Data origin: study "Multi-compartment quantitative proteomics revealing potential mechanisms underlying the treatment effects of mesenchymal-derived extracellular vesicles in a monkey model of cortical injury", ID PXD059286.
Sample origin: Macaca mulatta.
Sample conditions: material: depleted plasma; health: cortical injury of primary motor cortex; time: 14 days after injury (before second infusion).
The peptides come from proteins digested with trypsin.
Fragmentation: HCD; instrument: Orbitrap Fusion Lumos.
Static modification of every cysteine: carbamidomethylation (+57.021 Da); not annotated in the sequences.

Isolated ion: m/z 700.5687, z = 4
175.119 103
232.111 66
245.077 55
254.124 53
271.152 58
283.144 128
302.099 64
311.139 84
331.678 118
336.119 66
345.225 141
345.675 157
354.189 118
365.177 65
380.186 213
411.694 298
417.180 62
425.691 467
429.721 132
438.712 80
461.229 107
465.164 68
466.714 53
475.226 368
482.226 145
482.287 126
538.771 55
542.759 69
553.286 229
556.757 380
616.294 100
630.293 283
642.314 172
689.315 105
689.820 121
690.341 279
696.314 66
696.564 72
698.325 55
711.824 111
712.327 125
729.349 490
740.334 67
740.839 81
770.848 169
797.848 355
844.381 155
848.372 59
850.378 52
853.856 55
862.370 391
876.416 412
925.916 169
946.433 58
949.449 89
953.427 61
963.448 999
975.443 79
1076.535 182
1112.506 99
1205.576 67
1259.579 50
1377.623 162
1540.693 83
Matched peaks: 175.12 is y1, 245.08 is DE internal, 254.12 is b2-NH3, 271.15 is b2, 283.14 is YF-CO internal, 302.10 is GDE internal, 311.14 is YF internal, 336.12 is YGD internal, 345.23 is y3, 345.68 is b6++, 365.18 is y6++, 417.18 is b7-NH3++, 425.69 is b7++, 438.71 is y7++, 465.16 is YGDE internal, 466.71 is b8-NH3++, 475.23 is b8++, 482.23 is y8++, 482.29 is y4, 538.77 is y9++, 553.29 is b5, 556.76 is b9++, 630.29 is b10++, 642.31 is y5, 689.32 is y12++, 689.82 is y12++ M+1, 690.34 is b6, 696.31 is p-NH3++++, 696.56 is p-NH3++++ M+1, 711.82 is b11++, 712.33 is y6-NH3, 729.35 is y6, 740.33 is b12++, 740.84 is b12++ M+1, 770.85 is y13++, 797.85 is b13++, 844.38 is y14++, 850.38 is b7, 853.86 is b14-NH3++, 862.37 is b14++, 876.42 is y7, 925.92 is y15++, 949.45 is b8, 953.43 is b16-H2O++, 963.45 is y8, 975.44 is y16++, 1076.54 is y9, 1112.51 is b9, 1205.58 is y10, 1259.58 is b10, 1377.62 is y12, 1540.69 is y13
Best match: NRPANHCVYFYGDEISFSCHGIR, probability 99%
Elemental formula: C122H175N37O36S2 | Intensity explained: 86% | Residues whose order the peaks leave open: N1-R2, P3-N5, G21-I22